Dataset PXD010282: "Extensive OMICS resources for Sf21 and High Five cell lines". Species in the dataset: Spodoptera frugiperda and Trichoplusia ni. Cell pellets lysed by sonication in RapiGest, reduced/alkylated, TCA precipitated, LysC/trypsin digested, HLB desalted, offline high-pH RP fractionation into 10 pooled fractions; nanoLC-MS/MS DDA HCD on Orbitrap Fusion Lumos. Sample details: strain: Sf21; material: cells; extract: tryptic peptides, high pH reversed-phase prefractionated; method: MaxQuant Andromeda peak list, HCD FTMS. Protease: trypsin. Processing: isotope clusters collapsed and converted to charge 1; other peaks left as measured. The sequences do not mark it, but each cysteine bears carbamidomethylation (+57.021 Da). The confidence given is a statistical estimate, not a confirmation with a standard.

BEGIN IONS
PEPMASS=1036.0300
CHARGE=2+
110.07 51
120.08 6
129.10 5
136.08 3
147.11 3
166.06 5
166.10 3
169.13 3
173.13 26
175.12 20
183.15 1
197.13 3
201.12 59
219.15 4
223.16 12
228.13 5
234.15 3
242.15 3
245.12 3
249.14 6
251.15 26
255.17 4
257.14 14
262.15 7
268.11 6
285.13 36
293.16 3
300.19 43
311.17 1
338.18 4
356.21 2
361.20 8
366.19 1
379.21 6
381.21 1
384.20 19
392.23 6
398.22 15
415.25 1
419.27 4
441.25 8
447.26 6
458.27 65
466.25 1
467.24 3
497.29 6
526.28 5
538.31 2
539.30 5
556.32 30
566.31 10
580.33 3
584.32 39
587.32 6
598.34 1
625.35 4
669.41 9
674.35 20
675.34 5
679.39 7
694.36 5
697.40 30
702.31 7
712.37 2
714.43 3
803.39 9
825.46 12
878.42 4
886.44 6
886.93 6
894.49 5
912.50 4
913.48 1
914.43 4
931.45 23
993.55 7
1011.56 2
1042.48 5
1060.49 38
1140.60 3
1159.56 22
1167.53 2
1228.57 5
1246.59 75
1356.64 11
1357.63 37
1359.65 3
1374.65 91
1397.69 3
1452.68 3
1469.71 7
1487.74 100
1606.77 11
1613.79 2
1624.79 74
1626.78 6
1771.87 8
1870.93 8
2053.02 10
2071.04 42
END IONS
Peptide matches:
* TVVFHLQSVEQESEPVSR (99%)
Molecular formula: C90H143N25O31; Mass error: +3.5 ppm; Share of listed intensity explained: 89%; Cleavages seen: 15 of 17; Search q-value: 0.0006; Source protein: Protein twisted gastrulation (LOC118266146, A0A9R0EI52); Position in protein: 131-148; Measured neutral mass: 2070.045 Da; Order taken from the database: T1-V2, P15-V16
Explained peaks: 175.12 is y1, 262.15 is y2, 458.27 is y4, 587.32 is y5, 674.35 is y6, 803.39 is y7, 931.45 is y8, 1060.49 is y9, 1159.56 is y10, 1246.59 is y11, 1374.65 is y12, 1487.74 is y13, 1624.79 is y14, 1771.87 is y15, 886.44 is y15++, 1870.93 is y16, 201.12 is b2, 300.19 is b3, 447.26 is b4, 584.32 is b5, 697.40 is b6, 825.46 is b7, 912.50 is b8, 1011.56 is b9, 1140.60 is b10, 1613.79 is b14, 245.12 is y2-NH3, 441.25 is y4-NH3, 1042.48 is y9-H2O, 1228.57 is y11-H2O, 1356.64 is y12-H2O, 1357.63 is y12-NH3, 1469.71 is y13-H2O, 1606.77 is y14-H2O, 566.31 is b5-H2O, 679.39 is b6-H2O, 894.49 is b8-H2O, 993.55 is b9-H2O, 173.13 is a2, 419.27 is a4, 556.32 is a5, 669.41 is a6, 2071.04 is parent, 169.13 is internal-PV-CO, 197.13 is internal-PV, 223.16 is internal-HL-CO, 242.15 is internal-LQ, 251.15 is internal-HL, 257.14 is internal-FH-CO, 285.13 is internal-FH, 379.21 is internal-HLQ, 384.20 is internal-VFH, 398.22 is internal-FHL, 497.29 is internal-VFHL, 526.28 is internal-FHLQ, 110.07 is Imm-H, 120.08 is Imm-F